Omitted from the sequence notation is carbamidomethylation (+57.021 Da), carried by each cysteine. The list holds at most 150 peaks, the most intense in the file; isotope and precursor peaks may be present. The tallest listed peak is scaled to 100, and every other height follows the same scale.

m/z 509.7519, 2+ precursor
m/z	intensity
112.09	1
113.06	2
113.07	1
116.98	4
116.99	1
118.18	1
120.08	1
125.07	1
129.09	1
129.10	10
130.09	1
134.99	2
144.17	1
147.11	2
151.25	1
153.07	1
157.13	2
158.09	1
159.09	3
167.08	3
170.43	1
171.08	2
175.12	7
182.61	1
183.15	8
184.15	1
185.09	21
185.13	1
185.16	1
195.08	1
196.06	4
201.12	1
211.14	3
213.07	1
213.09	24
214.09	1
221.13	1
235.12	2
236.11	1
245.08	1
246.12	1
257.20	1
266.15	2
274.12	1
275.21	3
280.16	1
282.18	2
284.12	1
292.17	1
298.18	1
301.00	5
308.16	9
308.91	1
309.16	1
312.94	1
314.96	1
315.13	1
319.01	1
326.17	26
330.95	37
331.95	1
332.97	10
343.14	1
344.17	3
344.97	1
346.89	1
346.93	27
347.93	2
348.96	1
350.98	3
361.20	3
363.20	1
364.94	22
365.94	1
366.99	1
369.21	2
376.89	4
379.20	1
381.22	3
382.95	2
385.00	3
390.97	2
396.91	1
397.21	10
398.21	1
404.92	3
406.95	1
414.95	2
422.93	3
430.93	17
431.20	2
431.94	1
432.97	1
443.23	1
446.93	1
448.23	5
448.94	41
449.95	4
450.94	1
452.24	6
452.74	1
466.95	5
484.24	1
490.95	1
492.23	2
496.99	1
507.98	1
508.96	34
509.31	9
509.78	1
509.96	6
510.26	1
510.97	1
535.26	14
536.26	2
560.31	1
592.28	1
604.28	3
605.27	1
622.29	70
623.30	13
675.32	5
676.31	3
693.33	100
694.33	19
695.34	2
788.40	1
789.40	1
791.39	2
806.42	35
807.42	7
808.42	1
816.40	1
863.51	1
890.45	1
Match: DPLASSSWR (0.99)
Molecular formula: C44H67N13O15 | Mass error: +1.3 ppm | Share of listed intensity explained: 57% | Source protein: Ferrochelatase, mitochondrial (FECH, P22830) | Organism: Homo sapiens | Residues whose order the peaks leave open: none
Peak labels: 175.12: y1+, 361.20: y2+, 448.23: y3+, 535.26: y4+, 622.29: y5+, 693.33: y6+, 806.42: y7+, 452.24: y8++, 213.09: b2+, 326.17: b3+, 397.21: b4+, 484.24: b5+, 158.09: y1-NH3+, 344.17: y2-NH3+, 431.20: y3-NH3+, 604.28: y5-H2O+, 605.27: y5-NH3+, 675.32: y6-H2O+, 788.40: y7-H2O+, 443.23: y8-H2O++, 195.08: b2-H2O+, 308.16: b3-H2O+, 379.20: b4-H2O+, 185.09: a2+, 298.18: a3+, 369.21: a4+, 157.13: LA-CO internal, 183.15: PL-CO internal, 185.13: LA internal, 211.14: PL internal, 246.12: SW-CO internal, 274.12: SW internal, 282.18: PLA internal, 112.09: imm(R-NH3), 159.09: imm(W), 184.15: PL-CO internal isotope, 214.09: b2+ isotope, 309.16: b3-H2O+ isotope, 398.21: b4+ isotope, 452.74: y8++ isotope, 536.26: y4+ isotope, 623.30: y5+ isotope, 694.33: y6+ isotope, 695.34: y6+ 2nd isotope, 789.40: y7-H2O+ isotope, 807.42: y7+ isotope, 808.42: y7+ 2nd isotope

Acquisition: The sample originates from Homo sapiens. The sample was digested using trypsin. Precursors were fragmented using HCD.